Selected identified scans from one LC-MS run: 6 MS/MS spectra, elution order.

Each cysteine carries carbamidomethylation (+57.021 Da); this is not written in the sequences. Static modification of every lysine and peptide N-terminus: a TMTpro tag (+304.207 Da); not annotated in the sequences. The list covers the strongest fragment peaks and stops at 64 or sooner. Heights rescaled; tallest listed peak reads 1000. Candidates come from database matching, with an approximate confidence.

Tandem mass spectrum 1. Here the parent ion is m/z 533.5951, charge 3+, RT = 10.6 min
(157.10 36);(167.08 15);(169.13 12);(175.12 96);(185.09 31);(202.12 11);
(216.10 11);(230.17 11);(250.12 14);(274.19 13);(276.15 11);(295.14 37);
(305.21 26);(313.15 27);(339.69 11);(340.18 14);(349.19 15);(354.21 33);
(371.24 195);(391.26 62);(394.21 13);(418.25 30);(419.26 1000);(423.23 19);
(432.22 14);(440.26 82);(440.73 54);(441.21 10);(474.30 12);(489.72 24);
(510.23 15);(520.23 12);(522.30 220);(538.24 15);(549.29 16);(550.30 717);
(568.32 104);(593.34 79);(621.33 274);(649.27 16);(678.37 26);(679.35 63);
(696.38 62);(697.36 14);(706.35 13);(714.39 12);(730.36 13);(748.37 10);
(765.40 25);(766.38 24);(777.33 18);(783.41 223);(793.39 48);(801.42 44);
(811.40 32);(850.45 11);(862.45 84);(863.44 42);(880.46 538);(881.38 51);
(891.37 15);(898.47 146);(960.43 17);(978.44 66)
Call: NMAPSQQS(ph)PVR, 0.99
Chemical formula: C57[13C]7H109N18[15N]2O23PS
Observed mass: 1597.763 Da
Identified fragments:
(157.10 36) <int(PS-CO)>;(167.08 15) <int(PS-H2O)>;(169.13 12) <?>;(175.12 96) <y1>;(185.09 31) <int(PS)>;(202.12 11) <?>;
(216.10 11) <int(SQ)>;(230.17 11) <?>;(250.12 14) <?>;(274.19 13) <y2>;(276.15 11) <?>;(295.14 37) <int(PSQ-H2O)>;
(305.21 26) <intact tag>;(313.15 27) <int(PSQ)>;(339.69 11) <?>;(340.18 14) <?>;(349.19 15) <?>;(354.21 33) <y3-NH3>;
(371.24 195) <y3>;(391.26 62) <a1>;(394.21 13) <?>;(418.25 30) <?>;(419.26 1000) <b1>;(423.23 19) <?>;
(432.22 14) <?>;(440.26 82) <y4-H3PO4>;(440.73 54) <y8-H3PO4 2+>;(441.21 10) <int(PSQQ)>;(474.30 12) <?>;(489.72 24) <y8 2+>;
(510.23 15) <?>;(520.23 12) <y4-H2O>;(522.30 220) <a2>;(538.24 15) <y4>;(549.29 16) <?>;(550.30 717) <b2>;
(568.32 104) <y5-H3PO4>;(593.34 79) <a3>;(621.33 274) <b3>;(649.27 16) <y5-NH3>;(678.37 26) <?>;(679.35 63) <?>;
(696.38 62) <y6-H3PO4>;(697.36 14) <?>;(706.35 13) <?>;(714.39 12) <?>;(730.36 13) <?>;(748.37 10) <?>;
(765.40 25) <?>;(766.38 24) <?>;(777.33 18) <y6-NH3>;(783.41 223) <y7-H3PO4>;(793.39 48) <?>;(801.42 44) <?>;
(811.40 32) <?>;(850.45 11) <?>;(862.45 84) <?>;(863.44 42) <?>;(880.46 538) <y8-H3PO4>;(881.38 51) <y7>;
(891.37 15) <?>;(898.47 146) <?>;(960.43 17) <y8-H2O>;(978.44 66) <y8>

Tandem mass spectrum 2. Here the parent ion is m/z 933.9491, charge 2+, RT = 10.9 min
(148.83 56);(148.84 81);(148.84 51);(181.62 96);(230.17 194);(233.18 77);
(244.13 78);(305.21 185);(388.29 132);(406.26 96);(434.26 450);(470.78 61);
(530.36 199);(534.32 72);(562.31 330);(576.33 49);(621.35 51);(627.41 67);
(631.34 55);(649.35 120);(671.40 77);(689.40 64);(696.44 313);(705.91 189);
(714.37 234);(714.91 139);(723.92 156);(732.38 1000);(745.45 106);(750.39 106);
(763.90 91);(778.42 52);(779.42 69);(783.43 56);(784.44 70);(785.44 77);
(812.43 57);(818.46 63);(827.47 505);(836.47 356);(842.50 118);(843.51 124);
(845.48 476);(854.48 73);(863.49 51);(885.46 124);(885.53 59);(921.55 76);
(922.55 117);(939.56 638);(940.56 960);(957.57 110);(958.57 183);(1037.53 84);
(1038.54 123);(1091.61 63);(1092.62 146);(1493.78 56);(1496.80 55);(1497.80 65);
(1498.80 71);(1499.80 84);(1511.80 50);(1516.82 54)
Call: EQST(ph)PPKS(ph)PQ, 0.95
Chemical formula: C62[13C]14H127N15[15N]4O30P2
Observed mass: 1865.884 Da
Identified fragments:
(148.83 56) <?>;(148.84 81) <?>;(148.84 51) <?>;(181.62 96) <?>;(230.17 194) <?>;(233.18 77) <?>;
(244.13 78) <y2>;(305.21 185) <intact tag>;(388.29 132) <?>;(406.26 96) <a1>;(434.26 450) <b1>;(470.78 61) <?>;
(530.36 199) <?>;(534.32 72) <a2>;(562.31 330) <b2>;(576.33 49) <?>;(621.35 51) <a3>;(627.41 67) <int(PPK)>;
(631.34 55) <b3-H2O>;(649.35 120) <b3>;(671.40 77) <?>;(689.40 64) <?>;(696.44 313) <?>;(705.91 189) <?>;
(714.37 234) <?>;(714.91 139) <?>;(723.92 156) <?>;(732.38 1000) <b4-H3PO4>;(745.45 106) <y4-H3PO4>;(750.39 106) <?>;
(763.90 91) <?>;(778.42 52) <?>;(779.42 69) <?>;(783.43 56) <?>;(784.44 70) <?>;(785.44 77) <?>;
(812.43 57) <?>;(818.46 63) <?>;(827.47 505) <?>;(836.47 356) <?>;(842.50 118) <y5-H3PO4>;(843.51 124) <y5-H3PO4 isotope>;
(845.48 476) <?>;(854.48 73) <?>;(863.49 51) <?>;(885.46 124) <?>;(885.53 59) <?>;(921.55 76) <?>;
(922.55 117) <?>;(939.56 638) <y6-H3PO4>;(940.56 960) <?>;(957.57 110) <?>;(958.57 183) <?>;(1037.53 84) <y6>;
(1038.54 123) <?>;(1091.61 63) <?>;(1092.62 146) <?>;(1493.78 56) <?>;(1496.80 55) <?>;(1497.80 65) <?>;
(1498.80 71) <?>;(1499.80 84) <?>;(1511.80 50) <?>;(1516.82 54) <?>

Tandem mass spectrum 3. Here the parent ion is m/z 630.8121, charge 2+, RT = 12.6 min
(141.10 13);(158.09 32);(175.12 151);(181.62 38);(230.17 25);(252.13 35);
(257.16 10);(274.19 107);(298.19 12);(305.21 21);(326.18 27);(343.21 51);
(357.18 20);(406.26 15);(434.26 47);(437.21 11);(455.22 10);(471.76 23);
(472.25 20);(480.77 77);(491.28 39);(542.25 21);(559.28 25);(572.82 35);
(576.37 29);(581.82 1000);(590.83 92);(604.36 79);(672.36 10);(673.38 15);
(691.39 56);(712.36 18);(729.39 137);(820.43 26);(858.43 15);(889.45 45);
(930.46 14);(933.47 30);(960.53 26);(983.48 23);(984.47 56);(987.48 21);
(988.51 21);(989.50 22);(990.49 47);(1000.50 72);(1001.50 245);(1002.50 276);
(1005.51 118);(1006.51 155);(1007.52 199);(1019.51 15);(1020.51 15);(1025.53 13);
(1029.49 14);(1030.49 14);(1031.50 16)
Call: EGLSES(ph)VR, 0.99
Chemical formula: C43[13C]7H87N12[15N]2O21P
Observed mass: 1259.610 Da
Identified fragments:
(141.10 13) <?>;(158.09 32) <y1-NH3>;(175.12 151) <y1>;(181.62 38) <?>;(230.17 25) <?>;(252.13 35) <?>;
(257.16 10) <y2-NH3>;(274.19 107) <y2>;(298.19 12) <?>;(305.21 21) <intact tag>;(326.18 27) <?>;(343.21 51) <y3-H3PO4>;
(357.18 20) <?>;(406.26 15) <a1>;(434.26 47) <b1>;(437.21 11) <?>;(455.22 10) <?>;(471.76 23) <?>;
(472.25 20) <y4-H3PO4>;(480.77 77) <?>;(491.28 39) <b2>;(542.25 21) <?>;(559.28 25) <y5-H3PO4>;(572.82 35) <?>;
(576.37 29) <a3>;(581.82 1000) <precursor-H3PO4 2+>;(590.83 92) <?>;(604.36 79) <b3>;(672.36 10) <y6-H3PO4>;(673.38 15) <b4-H2O>;
(691.39 56) <b4>;(712.36 18) <?>;(729.39 137) <y7-H3PO4>;(820.43 26) <b5>;(858.43 15) <?>;(889.45 45) <b6-H3PO4>;
(930.46 14) <?>;(933.47 30) <?>;(960.53 26) <?>;(983.48 23) <?>;(984.47 56) <?>;(987.48 21) <?>;
(988.51 21) <b7-H3PO4>;(989.50 22) <?>;(990.49 47) <?>;(1000.50 72) <?>;(1001.50 245) <?>;(1002.50 276) <?>;
(1005.51 118) <?>;(1006.51 155) <?>;(1007.52 199) <?>;(1019.51 15) <?>;(1020.51 15) <?>;(1025.53 13) <?>;
(1029.49 14) <?>;(1030.49 14) <?>;(1031.50 16) <?>

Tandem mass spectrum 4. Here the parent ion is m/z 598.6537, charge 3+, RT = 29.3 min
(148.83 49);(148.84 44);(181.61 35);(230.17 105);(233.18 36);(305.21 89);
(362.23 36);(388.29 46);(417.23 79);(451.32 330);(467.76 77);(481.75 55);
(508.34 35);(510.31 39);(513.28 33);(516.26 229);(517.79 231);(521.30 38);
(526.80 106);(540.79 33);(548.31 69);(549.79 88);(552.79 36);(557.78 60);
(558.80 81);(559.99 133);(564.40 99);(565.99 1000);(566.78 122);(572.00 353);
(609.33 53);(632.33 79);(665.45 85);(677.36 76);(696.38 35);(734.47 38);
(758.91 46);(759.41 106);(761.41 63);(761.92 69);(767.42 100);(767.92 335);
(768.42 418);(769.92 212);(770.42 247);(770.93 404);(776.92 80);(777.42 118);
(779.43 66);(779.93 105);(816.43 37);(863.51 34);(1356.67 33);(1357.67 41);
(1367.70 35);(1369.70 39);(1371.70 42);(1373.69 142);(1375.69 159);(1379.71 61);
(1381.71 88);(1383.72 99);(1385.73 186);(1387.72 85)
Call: GWERES(ph)TIK, 0.99
Chemical formula: C64[13C]14H127N16[15N]4O25P
Observed mass: 1792.939 Da
Identified fragments:
(148.83 49) <?>;(148.84 44) <?>;(181.61 35) <?>;(230.17 105) <?>;(233.18 36) <?>;(305.21 89) <intact tag>;
(362.23 36) <b1>;(388.29 46) <?>;(417.23 79) <b4 2+>;(451.32 330) <y1>;(467.76 77) <?>;(481.75 55) <b5 2+>;
(508.34 35) <?>;(510.31 39) <y6-H3PO4 2+>;(513.28 33) <?>;(516.26 229) <b6-H3PO4 2+>;(517.79 231) <?>;(521.30 38) <?>;
(526.80 106) <?>;(540.79 33) <?>;(548.31 69) <b2>;(549.79 88) <?>;(552.79 36) <?>;(557.78 60) <?>;
(558.80 81) <?>;(559.99 133) <?>;(564.40 99) <y2>;(565.99 1000) <precursor-H3PO4 3+>;(566.78 122) <b7-H3PO4 2+>;(572.00 353) <?>;
(609.33 53) <?>;(632.33 79) <?>;(665.45 85) <y3>;(677.36 76) <b3>;(696.38 35) <?>;(734.47 38) <y4-H3PO4>;
(758.91 46) <?>;(759.41 106) <?>;(761.41 63) <?>;(761.92 69) <?>;(767.42 100) <?>;(767.92 335) <?>;
(768.42 418) <?>;(769.92 212) <?>;(770.42 247) <?>;(770.93 404) <?>;(776.92 80) <?>;(777.42 118) <?>;
(779.43 66) <?>;(779.93 105) <?>;(816.43 37) <b4-NH3>;(863.51 34) <y5-H3PO4>;(1356.67 33) <?>;(1357.67 41) <?>;
(1367.70 35) <?>;(1369.70 39) <?>;(1371.70 42) <?>;(1373.69 142) <?>;(1375.69 159) <?>;(1379.71 61) <?>;
(1381.71 88) <?>;(1383.72 99) <?>;(1385.73 186) <?>;(1387.72 85) <?>

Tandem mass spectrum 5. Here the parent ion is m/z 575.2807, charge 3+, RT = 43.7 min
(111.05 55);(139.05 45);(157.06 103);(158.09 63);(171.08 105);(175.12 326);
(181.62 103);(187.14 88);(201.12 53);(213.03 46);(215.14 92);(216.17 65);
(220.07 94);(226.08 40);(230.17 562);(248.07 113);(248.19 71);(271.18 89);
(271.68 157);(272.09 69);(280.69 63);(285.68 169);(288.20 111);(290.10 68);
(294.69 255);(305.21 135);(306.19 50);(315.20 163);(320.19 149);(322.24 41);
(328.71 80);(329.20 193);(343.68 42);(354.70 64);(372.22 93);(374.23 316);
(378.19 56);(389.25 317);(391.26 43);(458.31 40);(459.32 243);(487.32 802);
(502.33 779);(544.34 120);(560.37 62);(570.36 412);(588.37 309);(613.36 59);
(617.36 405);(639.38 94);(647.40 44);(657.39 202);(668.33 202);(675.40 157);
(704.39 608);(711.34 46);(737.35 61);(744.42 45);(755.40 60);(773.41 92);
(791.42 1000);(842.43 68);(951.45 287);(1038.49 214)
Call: S(ph)LTSCSSDITLR, 0.99
Chemical formula: C61[13C]7H120N17[15N]2O28PS
Observed mass: 1722.820 Da
Identified fragments:
(111.05 55) <?>;(139.05 45) <?>;(157.06 103) <?>;(158.09 63) <y1-NH3>;(171.08 105) <?>;(175.12 326) <y1>;
(181.62 103) <?>;(187.14 88) <int(LT-CO)>;(201.12 53) <?>;(213.03 46) <?>;(215.14 92) <int(LT)>;(216.17 65) <?>;
(220.07 94) <int(SC-CO)>;(226.08 40) <?>;(230.17 562) <?>;(248.07 113) <int(SC)>;(248.19 71) <?>;(271.18 89) <y2-NH3>;
(271.68 157) <?>;(272.09 69) <int(SSD-H2O)>;(280.69 63) <?>;(285.68 169) <?>;(288.20 111) <y2>;(290.10 68) <int(SSD)>;
(294.69 255) <?>;(305.21 135) <intact tag>;(306.19 50) <?>;(315.20 163) <?>;(320.19 149) <?>;(322.24 41) <?>;
(328.71 80) <?>;(329.20 193) <?>;(343.68 42) <?>;(354.70 64) <?>;(372.22 93) <y3-NH3>;(374.23 316) <?>;
(378.19 56) <?>;(389.25 317) <y3>;(391.26 43) <?>;(458.31 40) <?>;(459.32 243) <?>;(487.32 802) <b2-H3PO4>;
(502.33 779) <y4>;(544.34 120) <?>;(560.37 62) <?>;(570.36 412) <?>;(588.37 309) <b3-H3PO4>;(613.36 59) <?>;
(617.36 405) <y5>;(639.38 94) <?>;(647.40 44) <?>;(657.39 202) <?>;(668.33 202) <b3-H2O>;(675.40 157) <b4-H3PO4>;
(704.39 608) <y6>;(711.34 46) <?>;(737.35 61) <?>;(744.42 45) <?>;(755.40 60) <?>;(773.41 92) <y7-H2O>;
(791.42 1000) <y7>;(842.43 68) <?>;(951.45 287) <y8>;(1038.49 214) <y9>

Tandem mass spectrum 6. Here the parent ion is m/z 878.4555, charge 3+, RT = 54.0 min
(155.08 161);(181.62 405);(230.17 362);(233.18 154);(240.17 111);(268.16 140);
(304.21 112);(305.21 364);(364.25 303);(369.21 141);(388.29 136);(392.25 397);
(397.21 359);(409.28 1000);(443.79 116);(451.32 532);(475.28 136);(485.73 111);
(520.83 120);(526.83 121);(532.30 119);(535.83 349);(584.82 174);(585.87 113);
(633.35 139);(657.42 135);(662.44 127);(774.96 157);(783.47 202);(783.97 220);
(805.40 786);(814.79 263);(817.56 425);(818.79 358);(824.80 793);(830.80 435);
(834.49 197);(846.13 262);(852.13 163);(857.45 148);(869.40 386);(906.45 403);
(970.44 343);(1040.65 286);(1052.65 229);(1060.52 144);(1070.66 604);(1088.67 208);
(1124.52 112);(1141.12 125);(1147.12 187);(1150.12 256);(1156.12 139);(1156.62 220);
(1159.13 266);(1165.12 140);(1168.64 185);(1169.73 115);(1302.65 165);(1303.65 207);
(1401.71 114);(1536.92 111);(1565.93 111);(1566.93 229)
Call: SM(ox)GTGDTPGLEVPSS(ph)PLRK, 0.98
Chemical formula: C97[13C]14H188N25[15N]4O39PS
Observed mass: 2632.345 Da
Identified fragments:
(155.08 161) <?>;(181.62 405) <?>;(230.17 362) <?>;(233.18 154) <?>;(240.17 111) <?>;(268.16 140) <int(PGL)>;
(304.21 112) <y2 2+>;(305.21 364) <intact tag>;(364.25 303) <a1>;(369.21 141) <int(TPGL)>;(388.29 136) <?>;(392.25 397) <b1>;
(397.21 359) <int(PGLE)>;(409.28 1000) <y4 2+>;(443.79 116) <y5-H3PO4 2+>;(451.32 532) <y1>;(475.28 136) <b2-CH4SO>;(485.73 111) <?>;
(520.83 120) <?>;(526.83 121) <?>;(532.30 119) <b3-CH4SO>;(535.83 349) <y7-H3PO4 2+>;(584.82 174) <y7 2+>;(585.87 113) <?>;
(633.35 139) <b4-CH4SO>;(657.42 135) <?>;(662.44 127) <?>;(774.96 157) <?>;(783.47 202) <y12-H3PO4 2+>;(783.97 220) <y12-H3PO4 2+ isotope>;
(805.40 786) <b6-CH4SO>;(814.79 263) <?>;(817.56 425) <y4>;(818.79 358) <?>;(824.80 793) <?>;(830.80 435) <?>;
(834.49 197) <?>;(846.13 262) <?>;(852.13 163) <?>;(857.45 148) <?>;(869.40 386) <b6>;(906.45 403) <b7-CH4SO>;
(970.44 343) <b7>;(1040.65 286) <?>;(1052.65 229) <?>;(1060.52 144) <b9-CH4SO>;(1070.66 604) <y7-H3PO4>;(1088.67 208) <?>;
(1124.52 112) <b9>;(1141.12 125) <?>;(1147.12 187) <?>;(1150.12 256) <?>;(1156.12 139) <?>;(1156.62 220) <?>;
(1159.13 266) <?>;(1165.12 140) <?>;(1168.64 185) <y7>;(1169.73 115) <y8-H3PO4>;(1302.65 165) <b11-CH4SO>;(1303.65 207) <b11-CH4SO isotope>;
(1401.71 114) <b12-CH4SO>;(1536.92 111) <?>;(1565.93 111) <y12-H3PO4>;(1566.93 229) <?>

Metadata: Sample organism: Homo sapiens. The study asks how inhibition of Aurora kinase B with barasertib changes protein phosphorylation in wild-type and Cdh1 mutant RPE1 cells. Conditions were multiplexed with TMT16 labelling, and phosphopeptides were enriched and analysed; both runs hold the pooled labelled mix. Sample conditions: strain: RPE1; material: cells; tmt mix: wild type and Cdh1 mutant, barasertib and untreated. Proteins were digested with trypsin. The peptide ions were fragmented by HCD; the mass spectrometer was Orbitrap Eclipse.